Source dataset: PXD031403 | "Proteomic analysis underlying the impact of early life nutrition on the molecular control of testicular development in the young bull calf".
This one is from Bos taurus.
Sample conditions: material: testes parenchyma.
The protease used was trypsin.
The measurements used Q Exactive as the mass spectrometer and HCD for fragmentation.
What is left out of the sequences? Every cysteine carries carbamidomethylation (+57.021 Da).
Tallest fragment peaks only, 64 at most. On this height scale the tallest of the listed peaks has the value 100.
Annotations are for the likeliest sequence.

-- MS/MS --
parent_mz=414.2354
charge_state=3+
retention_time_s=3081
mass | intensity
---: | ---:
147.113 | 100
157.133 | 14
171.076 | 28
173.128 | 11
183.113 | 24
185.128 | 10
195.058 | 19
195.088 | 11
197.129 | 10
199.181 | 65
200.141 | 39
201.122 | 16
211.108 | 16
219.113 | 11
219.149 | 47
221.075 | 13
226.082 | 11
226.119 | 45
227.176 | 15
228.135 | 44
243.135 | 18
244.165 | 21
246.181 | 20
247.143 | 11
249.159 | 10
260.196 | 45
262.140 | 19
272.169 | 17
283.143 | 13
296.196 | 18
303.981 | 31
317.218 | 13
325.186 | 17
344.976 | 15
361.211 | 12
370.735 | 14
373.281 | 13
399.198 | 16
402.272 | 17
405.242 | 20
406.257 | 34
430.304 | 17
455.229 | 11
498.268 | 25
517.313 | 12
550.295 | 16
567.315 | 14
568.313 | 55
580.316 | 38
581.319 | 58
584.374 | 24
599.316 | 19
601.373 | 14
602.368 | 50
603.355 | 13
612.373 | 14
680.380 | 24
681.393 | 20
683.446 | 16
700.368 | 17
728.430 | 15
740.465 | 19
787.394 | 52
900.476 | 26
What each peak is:
y1+ +K: 147.11
y2+ +D: 262.14
y3+ +H: 399.20
y5+ +SL: 599.32
y6+ +T: 700.37
y7+ +S: 787.39
y8+ +I: 900.48
b2+ +LN: 228.14
b2-NH3+: 211.11
a2+: 200.14
Match: LNIISTSLHDK (99%)
PTMs: none
Monoisotopic mass: 1239.6823 Da
Cleavages seen: 8 of 10
Species: Bos taurus
Neutral mass: 1239.684 Da
Residues whose order the peaks leave open: L1-N2, S7-L8